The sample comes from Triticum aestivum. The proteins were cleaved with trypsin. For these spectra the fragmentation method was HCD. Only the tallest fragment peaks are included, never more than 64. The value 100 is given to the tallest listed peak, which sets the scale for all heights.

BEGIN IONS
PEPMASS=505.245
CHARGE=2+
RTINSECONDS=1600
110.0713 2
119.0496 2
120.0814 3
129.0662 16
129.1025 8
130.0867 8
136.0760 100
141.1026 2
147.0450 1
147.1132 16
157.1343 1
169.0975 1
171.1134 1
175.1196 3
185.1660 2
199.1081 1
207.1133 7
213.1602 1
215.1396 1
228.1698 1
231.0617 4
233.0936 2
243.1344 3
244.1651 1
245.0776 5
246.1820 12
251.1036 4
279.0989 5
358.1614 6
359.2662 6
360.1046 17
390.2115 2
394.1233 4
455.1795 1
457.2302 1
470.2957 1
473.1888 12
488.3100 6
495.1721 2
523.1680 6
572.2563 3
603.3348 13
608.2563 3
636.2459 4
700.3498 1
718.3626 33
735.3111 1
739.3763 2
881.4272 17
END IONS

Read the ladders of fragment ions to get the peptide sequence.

The precursor appears at m/z 505.245 with charge 2+; its neutral mass is 1008.475 Da.

Here is the y series, read from the C-terminus and starting from water plus a proton (19.018):
y1 147.1132: +128.0954 = K
y2 246.1820: +99.0688 = V
y3 359.2662: +113.0842 = L/I
y4 488.3100: +129.0438 = E
y5 603.3348: +115.0248 = D
y6 718.3626: +115.0278 = D
y7 881.4272: +163.0646 = Y
Taking the last y ion from MH+ leaves 128.06 = possibly Q, or A + G (order not shown)

These singly charged ions give only part of the sequence: (128.06 Da)YDDELVK. Each L may be isoleucine.

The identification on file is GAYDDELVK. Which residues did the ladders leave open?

GA weighs 128.059, for the gap of 128.06.
The whole peptide comes to 1008.476 Da, against 1008.475 measured.

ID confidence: very high
Annotated peaks:
147.1132 → y1
246.1820 → y2
359.2662 → y3
488.3100 → y4
603.3348 → y5
718.3626 → y6
881.4272 → y7
129.0662 → b2
129.1025 → y1-H2O
130.0867 → y1-NH3
228.1698 → y2-H2O
470.2957 → y4-H2O
700.3498 → y6-H2O
185.1660 → internal LV-CO
213.1602 → internal LV
215.1396 → internal EL-CO
231.0617 → internal DD
243.1344 → internal EL
245.0776 → internal DE
251.1036 → internal YD-CO
279.0989 → internal YD
358.1614 → internal DEL
360.1046 → internal DDE
394.1233 → internal YDD
457.2302 → internal DELV
473.1888 → internal DDEL
523.1680 → internal YDDE
136.0760 → Imm-Y